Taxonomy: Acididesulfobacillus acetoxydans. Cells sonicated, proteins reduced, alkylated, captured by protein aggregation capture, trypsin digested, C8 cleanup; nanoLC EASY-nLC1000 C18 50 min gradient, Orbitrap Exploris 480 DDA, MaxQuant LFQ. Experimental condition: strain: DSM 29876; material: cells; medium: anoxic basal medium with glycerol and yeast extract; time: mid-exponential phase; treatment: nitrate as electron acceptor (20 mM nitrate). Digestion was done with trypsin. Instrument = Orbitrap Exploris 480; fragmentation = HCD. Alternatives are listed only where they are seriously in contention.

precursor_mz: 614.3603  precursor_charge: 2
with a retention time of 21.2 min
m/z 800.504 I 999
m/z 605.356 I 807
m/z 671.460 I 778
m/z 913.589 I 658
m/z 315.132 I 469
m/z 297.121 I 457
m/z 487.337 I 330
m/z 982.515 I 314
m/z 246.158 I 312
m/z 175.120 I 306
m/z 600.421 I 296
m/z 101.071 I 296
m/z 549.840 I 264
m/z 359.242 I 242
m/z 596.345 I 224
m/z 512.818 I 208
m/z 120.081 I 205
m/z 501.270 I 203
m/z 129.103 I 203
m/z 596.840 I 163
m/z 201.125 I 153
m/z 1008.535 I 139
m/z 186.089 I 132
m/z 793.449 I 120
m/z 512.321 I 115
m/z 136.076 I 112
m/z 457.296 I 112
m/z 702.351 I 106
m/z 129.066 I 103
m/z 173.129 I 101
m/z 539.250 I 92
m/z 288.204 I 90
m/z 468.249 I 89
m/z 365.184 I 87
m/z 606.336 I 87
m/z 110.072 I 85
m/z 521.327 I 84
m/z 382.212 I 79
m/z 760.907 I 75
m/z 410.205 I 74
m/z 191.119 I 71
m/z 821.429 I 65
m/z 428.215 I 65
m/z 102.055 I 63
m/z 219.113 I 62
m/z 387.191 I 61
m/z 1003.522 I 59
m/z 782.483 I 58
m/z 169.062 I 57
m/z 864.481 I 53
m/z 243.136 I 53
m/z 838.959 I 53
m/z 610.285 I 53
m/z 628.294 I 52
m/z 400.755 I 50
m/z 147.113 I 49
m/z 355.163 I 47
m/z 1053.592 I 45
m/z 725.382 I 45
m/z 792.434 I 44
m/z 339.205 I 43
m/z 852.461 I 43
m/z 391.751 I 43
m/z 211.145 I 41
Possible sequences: {"EGQLEALKALR": "99%"}
Bonds covered: 10 of 10
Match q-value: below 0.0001
Source protein: methylaspartate ammonia-lyase (DEACI_0128, A0A8S0WDS4)
Residues: 282-292
Observed mass: 1226.706 Da
Order not shown by the fragments: none
Ions assigned: 175.120 y1+ +R; 288.204 y2+ +L; 359.242 y3+ +A; 487.337 y4+ +K; 600.421 y5+ +L; 671.460 y6+ +A; 800.504 y7+ +E; 400.755 y7++; 913.589 y8+ +L; 457.296 y8++; 521.327 y9++ +Q; 549.840 y10++ +G; 315.132 b3+ +EGQ; 428.215 b4+ +L; 628.294 b6+ +EA; 1053.592 b10+; 391.751 y7-H2O++; 512.321 y9-H2O++; 512.818 y9-NH3++; 169.062 b2-H2O+; 297.121 b3-H2O+; 410.205 b4-H2O+; 539.250 b5-H2O+; 610.285 b6-H2O+; 102.055 a1+; 605.356 prec-H2O++; 186.089 int GQ; 243.136 int LE; 101.071 immonium Q